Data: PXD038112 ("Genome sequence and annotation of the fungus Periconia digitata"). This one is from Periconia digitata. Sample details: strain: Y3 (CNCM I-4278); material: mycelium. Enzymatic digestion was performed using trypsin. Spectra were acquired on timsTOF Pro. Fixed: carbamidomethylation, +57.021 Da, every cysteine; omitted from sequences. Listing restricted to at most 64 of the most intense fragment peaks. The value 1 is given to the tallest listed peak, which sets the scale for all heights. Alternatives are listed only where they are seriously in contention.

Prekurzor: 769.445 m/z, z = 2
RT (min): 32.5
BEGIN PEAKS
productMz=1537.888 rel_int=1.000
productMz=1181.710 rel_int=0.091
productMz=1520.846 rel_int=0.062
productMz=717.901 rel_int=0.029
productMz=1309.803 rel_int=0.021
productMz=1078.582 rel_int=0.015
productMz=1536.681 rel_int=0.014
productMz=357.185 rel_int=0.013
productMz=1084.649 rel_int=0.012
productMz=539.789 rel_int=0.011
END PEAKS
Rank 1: NNKPSPLLVDLLSK - very likely, 90%
Mods: none
Molecular formula: C69H120N18O21
Monoisotopic mass: 1536.8875 Da
Matched intensity: 92%
Cleavages seen: 4 of 13
Protein match: Carbamoyl phosphate synthase arginine-specific small chain (PDIGIT_LOCUS10055, A0A9W4XM21)
Location: 429-442
Measured neutral mass: 1536.875 Da
Order not shown by the fragments: S5-D10, L11-K14
Peak labels:
357.185: b3+
539.789: b10++
1078.582: b10+
1084.649: y10+
1181.710: y11+
1309.803: y12+
1537.888: prec+